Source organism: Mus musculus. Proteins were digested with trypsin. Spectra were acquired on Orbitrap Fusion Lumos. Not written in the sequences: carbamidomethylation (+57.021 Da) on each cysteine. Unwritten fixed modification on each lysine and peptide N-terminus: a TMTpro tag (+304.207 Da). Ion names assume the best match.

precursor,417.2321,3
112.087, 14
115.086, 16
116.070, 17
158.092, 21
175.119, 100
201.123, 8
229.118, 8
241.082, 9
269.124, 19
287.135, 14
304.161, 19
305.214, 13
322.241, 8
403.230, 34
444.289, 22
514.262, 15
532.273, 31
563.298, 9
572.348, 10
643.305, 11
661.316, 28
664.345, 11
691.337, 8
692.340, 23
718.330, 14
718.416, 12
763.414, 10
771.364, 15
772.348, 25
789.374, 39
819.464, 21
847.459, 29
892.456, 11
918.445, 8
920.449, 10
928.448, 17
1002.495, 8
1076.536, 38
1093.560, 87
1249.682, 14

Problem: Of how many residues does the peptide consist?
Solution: Its length is 7 residues.

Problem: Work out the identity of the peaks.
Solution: {"y1 +R": 175.119, "y2 +E": 304.161, "y3 +V": 403.230, "y4 +E": 532.273, "y5 +E": 661.316, "y6 +Q": 789.374, "b3 +RQE": 718.416, "b4 +E": 847.459, "y1-NH3": 158.092, "y2-NH3": 287.135, "y4-H2O": 514.262, "y5-H2O": 643.305, "y6-H2O": 771.364, "y6-NH3": 772.348, "b2-NH3": 572.348, "a4": 819.464, "prec": 1249.682, "int(EV-CO)": 201.123, "int(EV)": 229.118, "imm. R-NH3": 112.087, "intact tag": 305.214}

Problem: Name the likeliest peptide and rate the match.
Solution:
1) RQEEVER [0.98]

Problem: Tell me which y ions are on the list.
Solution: y1, y2, y3, y4, y5 and y6.